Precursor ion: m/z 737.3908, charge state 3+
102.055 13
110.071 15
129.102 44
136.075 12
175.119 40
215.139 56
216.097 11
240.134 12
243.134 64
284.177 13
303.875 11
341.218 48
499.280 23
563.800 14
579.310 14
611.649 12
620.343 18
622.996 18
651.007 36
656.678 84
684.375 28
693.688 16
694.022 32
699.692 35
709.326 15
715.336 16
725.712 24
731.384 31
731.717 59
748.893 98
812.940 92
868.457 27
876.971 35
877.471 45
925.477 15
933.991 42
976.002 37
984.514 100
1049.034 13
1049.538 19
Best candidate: LETNQKEQIESLTEVHRR, 99%
Modifications: none | Calculated monoisotopic mass: 2209.1451 Da | Precursor mass error: +2.5 ppm | Share of listed intensity explained: 78% | Backbone bonds with an ion: 12 of 17 | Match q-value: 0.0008 | Protein: Golgin subfamily A member 4 (GOLGA4, Q13439) | Location: 1021-1038 | Taxon: Homo sapiens | Residues whose order the peaks leave open: S11-E14, V15-R17
Fragment annotation: 175.119 -> y1; 284.177 -> y4²⁺; 499.280 -> y8²⁺; 563.800 -> y9²⁺; 620.343 -> y10²⁺; 684.375 -> y11²⁺; 748.893 -> y12²⁺; 812.940 -> y13²⁺; 876.971 -> y14²⁺; 933.991 -> y15²⁺; 622.996 -> y15³⁺; 984.514 -> y16²⁺; 656.678 -> y16³⁺; 1049.034 -> y17²⁺; 699.692 -> y17³⁺; 243.134 -> b2; 868.457 -> y14-NH3²⁺; 925.477 -> y15-NH3²⁺; 976.002 -> y16-NH3²⁺; 215.139 -> a2; 731.384 -> prec-H2O³⁺; 731.717 -> prec-NH3³⁺; 216.097 -> internal TN; 102.055 -> imm. E; 110.071 -> imm. H; 877.471 -> y14²⁺ M+1; 1049.538 -> y17²⁺ M+1

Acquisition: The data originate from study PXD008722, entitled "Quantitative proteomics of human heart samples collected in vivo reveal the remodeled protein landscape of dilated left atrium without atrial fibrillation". The sample was obtained from Homo sapiens. The protease here was trypsin. Mass spectrometer: Q Exactive. Fragmentation method: HCD.